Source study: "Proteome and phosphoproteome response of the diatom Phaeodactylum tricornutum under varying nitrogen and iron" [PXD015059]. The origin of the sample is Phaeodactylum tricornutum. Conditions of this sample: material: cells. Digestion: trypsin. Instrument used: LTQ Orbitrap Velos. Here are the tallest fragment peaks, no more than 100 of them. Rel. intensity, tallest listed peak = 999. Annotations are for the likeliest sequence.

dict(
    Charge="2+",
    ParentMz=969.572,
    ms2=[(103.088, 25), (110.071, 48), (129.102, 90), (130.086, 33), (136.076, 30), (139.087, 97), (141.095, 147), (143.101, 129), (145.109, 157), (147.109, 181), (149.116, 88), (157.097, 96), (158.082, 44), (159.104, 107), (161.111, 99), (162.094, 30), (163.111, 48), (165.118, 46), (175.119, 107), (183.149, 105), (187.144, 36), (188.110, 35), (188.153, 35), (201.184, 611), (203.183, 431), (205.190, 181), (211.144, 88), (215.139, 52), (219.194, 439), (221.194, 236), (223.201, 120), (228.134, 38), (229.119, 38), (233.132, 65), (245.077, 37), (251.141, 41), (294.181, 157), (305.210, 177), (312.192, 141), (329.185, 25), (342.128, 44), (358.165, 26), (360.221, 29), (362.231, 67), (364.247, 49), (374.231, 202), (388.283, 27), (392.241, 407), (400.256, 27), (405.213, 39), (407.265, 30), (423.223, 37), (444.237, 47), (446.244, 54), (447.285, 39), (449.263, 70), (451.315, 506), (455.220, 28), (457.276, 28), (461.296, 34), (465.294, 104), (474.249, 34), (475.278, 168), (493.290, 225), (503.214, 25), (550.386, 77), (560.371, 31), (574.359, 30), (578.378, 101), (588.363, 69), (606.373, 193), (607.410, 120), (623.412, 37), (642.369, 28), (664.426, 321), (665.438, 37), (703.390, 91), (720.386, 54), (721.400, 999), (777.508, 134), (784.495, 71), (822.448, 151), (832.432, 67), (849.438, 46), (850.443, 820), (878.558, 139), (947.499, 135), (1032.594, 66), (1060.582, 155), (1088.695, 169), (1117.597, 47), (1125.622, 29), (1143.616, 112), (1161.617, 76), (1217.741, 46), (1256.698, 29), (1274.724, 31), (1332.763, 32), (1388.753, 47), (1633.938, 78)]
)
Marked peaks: 721.400 = b4; 850.443 = b5; 451.315 = y1; 392.241 = b1; 664.426 = y4; 493.290 = b2; 606.373 = b3; 305.210 = cleaved tag; 1088.695 = y8; 475.278 = b2-H2O; 294.181 = int. PIT-H2O; 1060.582 = b7; 822.448 = a5; 312.192 = int. PIT; 878.558 = y6; 947.499 = b6; 777.508 = y5; 607.410 = y3; 1143.616 = b8-H2O; 183.149 = int. PI-CO; 465.294 = a2; 578.378 = a3; 157.097 = int. GV; 703.390 = b4-H2O; 129.102 = int. GV-CO; 211.144 = int. PI; 550.386 = y2; 1161.617 = b8; 588.363 = b3-H2O; 832.432 = b5-H2O; 215.139 = int. TL; 364.247 = a1; 1388.753 = b11; 1217.741 = y9; 342.128 = int. DEP; 228.134 = int. LGG; 229.119 = int. LD; 245.077 = int. DE; 187.144 = int. TL-CO; 1332.763 = y10; 1274.724 = b9; 1256.698 = b9-H2O
Candidates:
  (+304.21)-STLDEPITLGGVK(+304.21): 99%
Chemical formula: C72[13C]14H148N20[15N]2O27
Calculated mass: 1937.1295 Da
Cleavages seen: 12 of 12
Source protein: Acetyl-coa carboxylase (ACC1, B7G7S4)
Organism: Phaeodactylum tricornutum
Specificity: one end was not made by the enzyme
Order not fixed by the main ion series: none